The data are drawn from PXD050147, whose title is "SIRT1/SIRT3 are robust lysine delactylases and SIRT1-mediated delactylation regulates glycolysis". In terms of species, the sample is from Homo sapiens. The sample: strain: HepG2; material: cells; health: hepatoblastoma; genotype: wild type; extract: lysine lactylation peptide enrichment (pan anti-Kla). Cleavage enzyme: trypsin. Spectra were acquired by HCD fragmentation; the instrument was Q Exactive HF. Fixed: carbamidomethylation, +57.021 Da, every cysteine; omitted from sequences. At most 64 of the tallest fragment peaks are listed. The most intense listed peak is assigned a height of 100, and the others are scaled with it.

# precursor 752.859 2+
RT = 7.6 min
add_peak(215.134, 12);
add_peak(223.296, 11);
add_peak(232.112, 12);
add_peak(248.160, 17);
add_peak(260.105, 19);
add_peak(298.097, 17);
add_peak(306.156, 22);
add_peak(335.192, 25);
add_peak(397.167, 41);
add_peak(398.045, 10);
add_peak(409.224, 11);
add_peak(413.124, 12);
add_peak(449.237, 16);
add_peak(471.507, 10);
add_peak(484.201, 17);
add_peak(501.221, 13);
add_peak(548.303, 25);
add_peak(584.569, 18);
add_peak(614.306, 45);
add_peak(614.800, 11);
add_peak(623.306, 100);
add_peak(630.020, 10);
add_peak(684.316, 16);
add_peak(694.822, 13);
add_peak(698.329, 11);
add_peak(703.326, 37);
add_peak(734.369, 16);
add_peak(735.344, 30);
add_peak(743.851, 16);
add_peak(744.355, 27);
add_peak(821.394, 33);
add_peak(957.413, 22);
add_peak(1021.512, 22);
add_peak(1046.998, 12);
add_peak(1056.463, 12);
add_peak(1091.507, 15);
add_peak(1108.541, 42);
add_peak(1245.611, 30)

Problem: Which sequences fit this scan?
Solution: VCHSK[+72.0211]SGEVNSTK [fairly high, 90%]

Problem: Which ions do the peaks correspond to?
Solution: {"232.112": "a2+", "248.160": "y2+", "260.105": "b2+", "298.097": "internal CH", "335.192": "y3+", "397.167": "b3+", "449.237": "y4+", "484.201": "b4+", "548.303": "y5+", "614.306": "y11-H2O++", "614.800": "y11-NH3++", "623.306": "y11++", "684.316": "b5+", "694.822": "y12-NH3++", "703.326": "y12++", "734.369": "y7+", "743.851": "prec-H2O++", "744.355": "prec-NH3++", "821.394": "y8+", "957.413": "b8+", "1021.512": "y9+", "1056.463": "b9+", "1091.507": "y10-NH3+", "1108.541": "y10+", "1245.611": "y11+"}

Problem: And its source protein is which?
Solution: Protein SCAF11 (SCAF11, Q99590), residues 1416 to 1428.

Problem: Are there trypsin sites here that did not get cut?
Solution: Missed cleavages: none.

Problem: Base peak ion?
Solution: The peak at m/z 623.306 comes from y11++, that is, the last 11 residues (HSKSGEVNSTK), charge 2+.